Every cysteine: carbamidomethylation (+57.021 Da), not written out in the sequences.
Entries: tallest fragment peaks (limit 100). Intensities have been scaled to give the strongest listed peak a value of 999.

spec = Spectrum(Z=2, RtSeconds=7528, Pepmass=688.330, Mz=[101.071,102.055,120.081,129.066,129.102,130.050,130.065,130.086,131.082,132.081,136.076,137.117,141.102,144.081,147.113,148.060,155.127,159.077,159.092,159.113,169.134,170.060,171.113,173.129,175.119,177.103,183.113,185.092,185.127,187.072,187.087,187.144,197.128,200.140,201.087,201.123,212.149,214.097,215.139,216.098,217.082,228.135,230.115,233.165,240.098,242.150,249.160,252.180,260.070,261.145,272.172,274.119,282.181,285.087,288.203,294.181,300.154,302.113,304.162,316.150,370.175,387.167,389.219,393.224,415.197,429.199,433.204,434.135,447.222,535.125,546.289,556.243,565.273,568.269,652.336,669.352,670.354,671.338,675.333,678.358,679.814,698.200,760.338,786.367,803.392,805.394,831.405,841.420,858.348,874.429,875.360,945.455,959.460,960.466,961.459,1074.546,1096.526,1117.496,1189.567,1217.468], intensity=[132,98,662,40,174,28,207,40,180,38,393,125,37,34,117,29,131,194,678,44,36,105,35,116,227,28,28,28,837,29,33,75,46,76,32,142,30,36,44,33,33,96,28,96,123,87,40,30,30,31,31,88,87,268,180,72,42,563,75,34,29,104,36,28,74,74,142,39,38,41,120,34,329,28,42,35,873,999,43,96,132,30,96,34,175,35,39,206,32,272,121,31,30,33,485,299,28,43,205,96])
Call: WDLSAQQ[+0.9840]IEER
Certainty: confident
Modified residues: deamidation on Q7 | Chemical formula: C59H90N16O22 | Bonds covered: 10 of 10 | Species: Homo sapiens | Precursor neutral mass: 1374.645 Da
What each peak is: Q immonium = 101.071 | E immonium = 102.055 | W immonium = 159.092 | y1 = 175.119 | a2 = 274.119 | b2 = 302.113 | y2 = 304.162 | DLS internal = 316.150 | b3 = 415.197 | y7-NH3^2+ = 429.199 | y3 = 433.204 | y4 = 546.289 | y5 = 675.333 | parent-NH3^2+ = 679.814 | y6-NH3 = 786.367 | y6 = 803.392 | y7 = 874.429 | y8 = 961.459 | y9 = 1074.546 | y10 = 1189.567

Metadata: organism=Homo sapiens. SILAC-labelled rho0 and 143B.TK- cells mixed; proteome analysed unfractionated or pH-fractionated; peptides fractionated and TiO2-enriched for phosphopeptides; ubiquitin remnant enrichment; shotgun LC-MS/MS on Q Exactive. Conditions of this sample: material: cells; strain: 143B.TK- and its rho0 derivative (mixed); method: SILAC labelling, Q Exactive; silac mix: rho0 cells versus parental 143B.TK- cells. Digestion of the proteins employed trypsin. Fragmentation used: HCD.